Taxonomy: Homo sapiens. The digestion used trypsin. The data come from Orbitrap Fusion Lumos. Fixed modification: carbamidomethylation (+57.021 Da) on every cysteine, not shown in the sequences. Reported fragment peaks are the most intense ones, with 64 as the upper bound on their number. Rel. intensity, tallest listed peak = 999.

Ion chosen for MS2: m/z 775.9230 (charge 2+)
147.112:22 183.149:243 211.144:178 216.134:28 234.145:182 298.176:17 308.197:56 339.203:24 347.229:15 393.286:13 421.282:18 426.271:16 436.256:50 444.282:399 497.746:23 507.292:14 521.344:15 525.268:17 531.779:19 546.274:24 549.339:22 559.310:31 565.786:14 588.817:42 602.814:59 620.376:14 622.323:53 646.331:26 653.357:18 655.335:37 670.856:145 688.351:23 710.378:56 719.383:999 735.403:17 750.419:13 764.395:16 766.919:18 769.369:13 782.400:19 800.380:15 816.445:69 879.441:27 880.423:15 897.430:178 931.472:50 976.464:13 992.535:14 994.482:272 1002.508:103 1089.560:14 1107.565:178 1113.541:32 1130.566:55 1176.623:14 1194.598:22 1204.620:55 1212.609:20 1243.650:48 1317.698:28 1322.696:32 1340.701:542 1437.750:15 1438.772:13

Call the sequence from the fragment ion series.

The 2+ precursor ion, m/z 775.9230, has neutral mass 1549.831 Da.

Take water plus a proton (19.018) as the start and read the y series from the C-terminus:
y1 147.112: +128.094 = K
y2 234.145: +87.033 = S
y3 347.229: +113.084 = L/I
y4 444.282: +97.053 = P
y5 559.310: +115.028 = D
y6 688.351: +129.041 = E
y7 816.445: +128.094 = K
y8 931.472: +115.027 = D
y9 1002.508: +71.036 = A
y10 1130.566: +128.058 = Q
y11 1243.650: +113.084 = L/I
y12 1340.701: +97.051 = P
y13 1437.750: +97.049 = P
Remainder from the last y ion to MH+: 113.09 = L/I

The b ladder begins at 1.007 (a proton) and is read from the N-terminus:
b2 211.144: +210.137 = a gap that could be L/I + P
b3 308.197: +97.053 = P
b4 421.282: +113.085 = L/I
b5 549.339: +128.057 = Q
b6 620.376: +71.037 = A
b7 735.403: +115.027 = D
b9 992.535: +257.132 = a gap that could be A + W, or E + K, or R + T
b10 1107.565: +115.030 = D
b11 1204.620: +97.055 = P
b12 1317.698: +113.078 = L/I
Spacing between the final b ion and MH+ minus water: 215.13 = a gap that could be K + S

Result: IPPLQADKEDPISK, 1549.835 Da (calculated). Telling L from I takes more than these masses.

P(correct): 0.99
Fragment ions: {"147.11": "y1", "234.15": "y2", "347.23": "y3", "444.28": "y4", "559.31": "y5", "688.35": "y6", "816.45": "y7", "931.47": "y8", "1002.51": "y9", "1130.57": "y10", "565.79": "y10(2+)", "1243.65": "y11", "622.32": "y11(2+)", "1340.70": "y12", "670.86": "y12(2+)", "1437.75": "y13", "719.38": "y13(2+)", "211.14": "b2", "308.20": "b3", "421.28": "b4", "549.34": "b5", "620.38": "b6", "735.40": "b7", "992.54": "b9", "1107.57": "b10", "1204.62": "b11", "602.81": "b11(2+)", "1317.70": "b12", "216.13": "y2-18", "426.27": "y4-18", "1113.54": "y10-17", "1322.70": "y12-18", "710.38": "y13-18(2+)", "1089.56": "b10-18", "183.15": "a2", "393.29": "a4", "521.34": "a5", "1176.62": "a11", "766.92": "parent-18(2+)", "298.18": "internal PIS", "339.20": "internal PLQ", "436.26": "internal PPLQ", "507.29": "internal PPLQA", "525.27": "internal PLQAD", "653.36": "internal PLQADK"}